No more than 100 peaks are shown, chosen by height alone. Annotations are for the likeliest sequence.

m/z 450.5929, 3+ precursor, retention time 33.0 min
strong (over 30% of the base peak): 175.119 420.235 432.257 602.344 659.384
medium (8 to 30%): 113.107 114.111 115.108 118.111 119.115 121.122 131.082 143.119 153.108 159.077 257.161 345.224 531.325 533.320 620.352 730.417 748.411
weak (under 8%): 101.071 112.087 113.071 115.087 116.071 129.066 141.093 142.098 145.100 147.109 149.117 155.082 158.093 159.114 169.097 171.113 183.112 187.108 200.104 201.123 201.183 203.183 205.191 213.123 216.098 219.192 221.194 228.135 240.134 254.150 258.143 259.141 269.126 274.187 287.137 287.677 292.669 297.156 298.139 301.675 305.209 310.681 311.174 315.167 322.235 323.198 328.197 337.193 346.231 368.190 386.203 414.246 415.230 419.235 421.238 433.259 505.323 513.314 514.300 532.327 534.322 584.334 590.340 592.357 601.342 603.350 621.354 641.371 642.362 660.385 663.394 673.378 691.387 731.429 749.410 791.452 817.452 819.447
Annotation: 101.07 is int. AG-CO, 112.09 is imm(R-NH3), 113.11 is tag reporter, 114.11 is tag reporter, 115.11 is tag reporter, 118.11 is tag reporter, 119.12 is tag reporter, 121.12 is tag reporter, 129.07 is int. AG, 131.08 is int. SA-CO, 143.12 is int. AV-CO, 158.09 is y1-NH3, 159.08 is int. SA, 159.11 is int. VS-CO, 169.10 is int. VS-H2O, 171.11 is int. AV, 175.12 is y1, 183.11 is int. LS-H2O, 187.11 is int. VS, 200.10 is int. AGA, 201.12 is int. LS, 216.10 is int. SAG, 228.14 is int. GAV, 240.13 is int. AVS-H2O, 257.16 is y2-NH3, 258.14 is int. AVS, 274.19 is y2, 315.17 is int. GAVS, 328.20 is y3-NH3, 345.22 is y3, 346.23 is y3 M+1, 414.25 is y4-H2O, 415.23 is y4-NH3, 420.24 is b1, 421.24 is b1 M+1, 432.26 is y4, 433.26 is y4 M+1, 505.32 is a2, 513.31 is y5-H2O, 514.30 is y5-NH3, 531.33 is y5, 532.33 is y5 M+1, 533.32 is b2, 534.32 is b2 M+1, 592.36 is a3, 602.34 is b3-H2O, 603.35 is b3-H2O M+1, 620.35 is b3, 621.35 is b3 M+1, 641.37 is y7-H2O, 642.36 is y7-NH3, 659.38 is y7, 660.39 is y7 M+1, 663.39 is a4, 673.38 is b4-H2O, 691.39 is b4, 730.42 is y8, 748.41 is b5, 749.41 is b5 M+1, 791.45 is a6, 817.45 is y9, 819.45 is b6
Rank 1: [iTRAQ8plex]-DLSAGAVSAVR
Confidence: 99%
Could also be: n/a
Mods: an iTRAQ 8-plex tag on the N-terminus
Theoretical neutral mass: 1348.7617 Da
Precursor mass error: -3.6 ppm
Matched intensity: 85%
Bonds covered: 10 of 10
From protein: Isoaspartyl peptidase/L-asparaginase (ASRGL1, A0A452FZP6)
Organism: Capra hircus
Observed mass: 1348.757 Da
Order not shown by the fragments: none

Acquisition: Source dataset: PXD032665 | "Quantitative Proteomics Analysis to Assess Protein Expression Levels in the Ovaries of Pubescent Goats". Material from Capra hircus was analysed. Experimental condition: strain: Anhui white goat; material: ovary; itraq mix: prepubertal and pubertal ovaries. Digestion protease: trypsin. Instrument | Q Exactive HF.